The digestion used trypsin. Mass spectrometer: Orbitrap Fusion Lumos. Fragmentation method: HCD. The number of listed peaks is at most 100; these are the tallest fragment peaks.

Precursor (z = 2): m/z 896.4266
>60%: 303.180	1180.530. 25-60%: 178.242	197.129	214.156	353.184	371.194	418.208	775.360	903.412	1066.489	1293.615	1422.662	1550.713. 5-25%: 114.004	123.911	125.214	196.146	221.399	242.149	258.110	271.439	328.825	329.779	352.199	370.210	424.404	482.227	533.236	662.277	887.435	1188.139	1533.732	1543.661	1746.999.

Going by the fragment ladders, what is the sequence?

The precursor's neutral mass is 1790.839 Da, given m/z 896.4266 and charge 2+.

The y ladder begins at 19.018 (water plus a proton) and is read from the C-terminus:
y2 303.180: +284.162 = a gap, perhaps Q + R
y3 418.208: +115.028 = D
y4 533.236: +115.028 = D
y5 662.277: +129.041 = E
y6 775.360: +113.083 = L/I
y7 903.412: +128.052 = Q
y8 1066.489: +163.077 = Y
y9 1180.530: +114.041 = N
y10 1293.615: +113.085 = L/I
y11 1422.662: +129.047 = E
y12 1550.713: +128.051 = Q
Remainder from the last y ion to MH+: 241.13 = a gap, perhaps L/I + Q

b ladder, read from the N-terminal end, beginning with a proton (1.007):
b2 242.149: +241.142 = a gap, perhaps L/I + Q
b3 370.210: +128.061 = Q

Sequence with mass gaps: [241.142 Da]QELNYQLEDD[284.162 Da]. Leu and Ile weigh the same, so both are written L.

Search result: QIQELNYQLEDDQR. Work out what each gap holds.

241.142: QI, 241.143 by calculation
284.162: QR, 284.160 by calculation
Calculated mass 1790.844 Da; observed 1790.839 Da.

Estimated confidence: 0.99
Interpreted peaks:
214.156 a_2+
242.149 b_2+
258.110 QE internal
303.180 y_2+
352.199 b_3-H2O+
353.184 b_3-NH3+
370.210 b_3+
371.194 IQE internal
418.208 y_3+
482.227 b_4-NH3+
533.236 y_4+
662.277 y_5+
775.360 y_6+
887.435 precursor-H2O++
903.412 y_7+
1066.489 y_8+
1180.530 y_9+
1293.615 y_10+
1422.662 y_11+
1550.713 y_12+